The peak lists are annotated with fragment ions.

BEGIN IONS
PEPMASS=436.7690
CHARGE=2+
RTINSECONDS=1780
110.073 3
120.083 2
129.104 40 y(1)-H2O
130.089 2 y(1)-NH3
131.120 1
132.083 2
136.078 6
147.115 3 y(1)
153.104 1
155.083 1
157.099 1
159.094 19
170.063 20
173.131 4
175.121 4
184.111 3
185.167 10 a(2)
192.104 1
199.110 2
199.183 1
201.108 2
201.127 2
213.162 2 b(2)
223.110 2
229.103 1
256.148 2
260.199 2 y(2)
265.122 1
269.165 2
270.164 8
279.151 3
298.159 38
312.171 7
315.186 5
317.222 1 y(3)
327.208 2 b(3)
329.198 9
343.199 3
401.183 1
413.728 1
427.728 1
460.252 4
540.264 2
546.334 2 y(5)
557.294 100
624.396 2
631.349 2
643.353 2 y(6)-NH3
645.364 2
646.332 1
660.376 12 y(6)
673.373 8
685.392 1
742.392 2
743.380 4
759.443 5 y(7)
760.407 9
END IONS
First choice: IVNTQGLK (prob. 0.90)
Modifications: none; Formula: C38H69N11O12; Calculated mass: 871.5127 Da; Mass error: +12.3 ppm; Matched intensity: 22%; Bonds covered: 6 of 7; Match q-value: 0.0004; Precursor neutral mass: 871.523 Da; Order taken from the database: T4-Q5

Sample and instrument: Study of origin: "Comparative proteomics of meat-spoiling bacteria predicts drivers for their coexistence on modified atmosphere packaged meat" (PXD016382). The sample: material: bacterial cells; medium: meat simulation medium; time: exponential growth phase. Proteolytic enzyme: trypsin. Peptides were fragmented with HCD and the spectra were recorded on Q Exactive HF-X.